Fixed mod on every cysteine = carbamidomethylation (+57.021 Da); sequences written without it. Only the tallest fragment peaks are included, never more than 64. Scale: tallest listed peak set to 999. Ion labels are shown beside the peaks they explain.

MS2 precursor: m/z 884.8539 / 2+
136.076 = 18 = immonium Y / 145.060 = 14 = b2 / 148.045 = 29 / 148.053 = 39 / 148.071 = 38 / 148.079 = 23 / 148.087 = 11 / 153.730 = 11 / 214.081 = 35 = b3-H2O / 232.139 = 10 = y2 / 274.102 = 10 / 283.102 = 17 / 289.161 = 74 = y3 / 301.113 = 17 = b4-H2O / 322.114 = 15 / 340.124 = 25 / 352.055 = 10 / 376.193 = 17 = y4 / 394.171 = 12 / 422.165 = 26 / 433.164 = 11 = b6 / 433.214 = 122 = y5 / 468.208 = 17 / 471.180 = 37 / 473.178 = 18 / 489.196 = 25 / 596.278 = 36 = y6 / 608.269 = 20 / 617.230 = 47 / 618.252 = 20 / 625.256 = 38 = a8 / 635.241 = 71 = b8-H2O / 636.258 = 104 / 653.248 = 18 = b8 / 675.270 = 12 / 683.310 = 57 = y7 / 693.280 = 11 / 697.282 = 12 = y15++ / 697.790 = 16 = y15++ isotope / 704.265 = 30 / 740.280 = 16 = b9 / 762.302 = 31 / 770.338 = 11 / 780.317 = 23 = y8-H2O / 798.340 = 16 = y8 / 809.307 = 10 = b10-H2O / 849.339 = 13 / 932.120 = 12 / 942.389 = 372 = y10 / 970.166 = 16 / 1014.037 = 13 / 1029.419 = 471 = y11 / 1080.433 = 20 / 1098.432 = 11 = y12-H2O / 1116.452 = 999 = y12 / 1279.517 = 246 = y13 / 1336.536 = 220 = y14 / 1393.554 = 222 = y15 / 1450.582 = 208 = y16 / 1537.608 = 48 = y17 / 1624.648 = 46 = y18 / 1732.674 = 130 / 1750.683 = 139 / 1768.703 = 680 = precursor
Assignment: GSSSGGGYSSGSS[Formyl]SYGSGGR
Probability: 0.55
Other candidates: GSSSGGGYSSGS[Formyl]SSYGSGGR, 0.35
The fragments leave the site open.
Protein: Keratin, type II cytoskeletal 2 epidermal (KRT2, P35908); Location: 525-544

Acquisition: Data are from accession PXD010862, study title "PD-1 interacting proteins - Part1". Sample source (organism): Mus musculus. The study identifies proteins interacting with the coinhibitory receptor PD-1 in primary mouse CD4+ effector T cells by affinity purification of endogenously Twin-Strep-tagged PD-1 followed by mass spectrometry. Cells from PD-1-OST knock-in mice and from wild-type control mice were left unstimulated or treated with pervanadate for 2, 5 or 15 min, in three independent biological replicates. Sample details: material: CD4+ effector T cells; extract: Strep-Tactin affinity purification of PD-1 complexes. Protease for the digest: trypsin. The peptides were measured on Orbitrap Fusion Lumos. The software merged each recognised isotope cluster into one peak at charge 1.